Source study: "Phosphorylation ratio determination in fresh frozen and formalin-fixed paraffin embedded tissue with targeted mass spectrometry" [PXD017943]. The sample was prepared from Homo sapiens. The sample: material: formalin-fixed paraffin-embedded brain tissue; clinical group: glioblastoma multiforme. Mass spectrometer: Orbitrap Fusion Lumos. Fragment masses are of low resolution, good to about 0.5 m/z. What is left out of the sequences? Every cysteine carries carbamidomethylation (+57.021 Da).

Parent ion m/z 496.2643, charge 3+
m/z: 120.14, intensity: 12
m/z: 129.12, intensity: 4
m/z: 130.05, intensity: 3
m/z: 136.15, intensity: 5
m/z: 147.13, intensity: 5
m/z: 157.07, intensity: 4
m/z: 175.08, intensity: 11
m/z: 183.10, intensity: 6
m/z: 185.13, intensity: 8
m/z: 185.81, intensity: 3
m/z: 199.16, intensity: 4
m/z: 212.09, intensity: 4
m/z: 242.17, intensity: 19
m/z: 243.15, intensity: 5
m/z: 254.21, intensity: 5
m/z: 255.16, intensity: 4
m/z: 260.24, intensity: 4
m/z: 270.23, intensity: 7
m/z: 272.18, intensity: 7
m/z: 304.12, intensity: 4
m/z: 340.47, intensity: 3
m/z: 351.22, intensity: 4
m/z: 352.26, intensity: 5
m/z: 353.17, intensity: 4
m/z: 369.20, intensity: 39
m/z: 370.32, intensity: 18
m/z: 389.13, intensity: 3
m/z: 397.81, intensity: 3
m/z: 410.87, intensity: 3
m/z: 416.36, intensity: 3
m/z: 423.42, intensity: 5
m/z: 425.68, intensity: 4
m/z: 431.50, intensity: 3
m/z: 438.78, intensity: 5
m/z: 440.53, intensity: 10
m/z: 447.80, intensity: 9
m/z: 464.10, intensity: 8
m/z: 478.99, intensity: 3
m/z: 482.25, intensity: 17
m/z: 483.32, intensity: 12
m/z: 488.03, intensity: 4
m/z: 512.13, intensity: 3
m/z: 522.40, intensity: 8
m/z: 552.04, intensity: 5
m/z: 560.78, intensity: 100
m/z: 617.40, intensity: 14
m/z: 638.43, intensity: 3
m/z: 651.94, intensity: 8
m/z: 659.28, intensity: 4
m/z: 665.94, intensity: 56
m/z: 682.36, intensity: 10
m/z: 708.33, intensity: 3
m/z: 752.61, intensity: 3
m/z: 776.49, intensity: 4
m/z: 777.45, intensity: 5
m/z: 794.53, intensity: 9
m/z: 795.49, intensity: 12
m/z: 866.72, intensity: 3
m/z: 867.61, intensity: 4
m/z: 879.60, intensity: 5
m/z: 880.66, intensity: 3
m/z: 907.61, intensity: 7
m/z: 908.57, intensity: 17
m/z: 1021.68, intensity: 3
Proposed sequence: SS[Phospho]LPRPSSILPPR (0.50) / S[Phospho]SLPRPSSILPPR (0.50)
Protein's organism: Homo sapiens
Observed mass: 1485.771 Da
Ion assignments under the best match: 560.78 (y10^2), 369.20 (y3), 482.25 (y4), 175.08 (y1), 682.36 (y6), 272.18 (y2), 397.81 (b8-98^2)